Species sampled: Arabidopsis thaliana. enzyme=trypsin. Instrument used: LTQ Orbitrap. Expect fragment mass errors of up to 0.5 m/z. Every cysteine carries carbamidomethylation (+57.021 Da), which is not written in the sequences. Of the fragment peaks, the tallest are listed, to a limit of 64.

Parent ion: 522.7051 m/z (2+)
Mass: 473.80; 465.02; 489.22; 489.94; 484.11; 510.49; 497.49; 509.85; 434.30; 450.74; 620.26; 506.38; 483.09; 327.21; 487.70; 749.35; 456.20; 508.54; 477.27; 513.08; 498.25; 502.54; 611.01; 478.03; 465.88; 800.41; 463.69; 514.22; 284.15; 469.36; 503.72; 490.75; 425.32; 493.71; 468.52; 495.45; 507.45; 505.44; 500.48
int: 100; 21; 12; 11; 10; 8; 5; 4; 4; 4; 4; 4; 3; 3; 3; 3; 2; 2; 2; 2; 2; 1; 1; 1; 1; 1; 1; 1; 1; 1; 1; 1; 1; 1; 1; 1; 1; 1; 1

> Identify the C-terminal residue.
K, lysine.

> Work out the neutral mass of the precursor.
That works out to 1043.396 Da: (m/z − 1.00728) × 2.

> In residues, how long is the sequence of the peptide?
8 residues long.

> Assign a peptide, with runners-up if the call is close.
1) S(+79.97)QEWSAEK (confidence 99%)

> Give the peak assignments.
473.80  parent-H3PO4(2+)
434.30  y4
620.26  y5
327.21  b3-H3PO4
749.35  y6

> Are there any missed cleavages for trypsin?
There are none.

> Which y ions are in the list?
y4, y5 and y6.

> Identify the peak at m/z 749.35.
The peak at m/z 749.35 is assigned to y6, which represents the last 6 residues (EWSAEK), charge 1+.

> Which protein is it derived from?
Molybdate-anion transporter (Q9SGV0), residues 456 to 463 (shared; other genes: 2).